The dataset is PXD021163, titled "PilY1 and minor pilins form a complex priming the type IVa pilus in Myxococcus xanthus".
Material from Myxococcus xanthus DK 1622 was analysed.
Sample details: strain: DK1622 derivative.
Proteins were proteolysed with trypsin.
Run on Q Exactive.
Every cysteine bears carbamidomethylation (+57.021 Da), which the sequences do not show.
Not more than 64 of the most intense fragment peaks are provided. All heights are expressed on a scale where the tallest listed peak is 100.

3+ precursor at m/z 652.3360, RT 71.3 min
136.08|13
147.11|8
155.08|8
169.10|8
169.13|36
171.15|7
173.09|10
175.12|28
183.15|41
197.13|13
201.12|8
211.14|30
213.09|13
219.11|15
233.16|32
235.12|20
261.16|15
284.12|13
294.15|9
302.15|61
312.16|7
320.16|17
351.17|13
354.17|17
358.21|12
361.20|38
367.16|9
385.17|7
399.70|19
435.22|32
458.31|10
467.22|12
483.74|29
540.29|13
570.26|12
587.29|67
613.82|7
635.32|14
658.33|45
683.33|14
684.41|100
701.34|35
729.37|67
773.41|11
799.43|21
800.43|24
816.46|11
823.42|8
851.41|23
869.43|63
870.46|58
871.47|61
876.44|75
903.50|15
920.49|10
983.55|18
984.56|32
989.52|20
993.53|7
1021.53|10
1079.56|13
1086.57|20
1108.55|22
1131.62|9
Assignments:
175.12 y1
361.20 y2
587.29 y4
294.15 y4^2+
658.33 y5
729.37 y6
876.44 y7
989.52 y8
1086.57 y9
235.12 b2
701.34 b6
351.17 b6^2+
399.70 b7^2+
869.43 b8
435.22 b8^2+
483.74 b9^2+
1079.56 b10
540.29 b10^2+
613.82 b11^2+
570.26 y4-17
354.17 b3-18
683.33 b6-18
851.41 b8-18
169.10 internal-PA
183.15 internal-LP-28
211.14 internal-LP
219.11 internal-FA
233.16 internal-LF-28
261.16 internal-LF
358.21 internal-PLF
467.22 internal-HSEL
Call: HPHSELPAPLFAAPEWR
Confidence: 99%
Modifications: none
Formula: C92H131N25O23
Mass error: +0.6 ppm
Matched intensity: 56%
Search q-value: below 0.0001
Protein's organism: Myxococcus xanthus
Order not fixed by the main ion series: H1-P2, H3-L6, P14-E15
Likely also present: ATFIADPEGIIR, 2+, precursor 651.86. Ions: b2 173.09, b3 320.16, y4 458.31, y6 684.41, y7 799.43, y9 983.55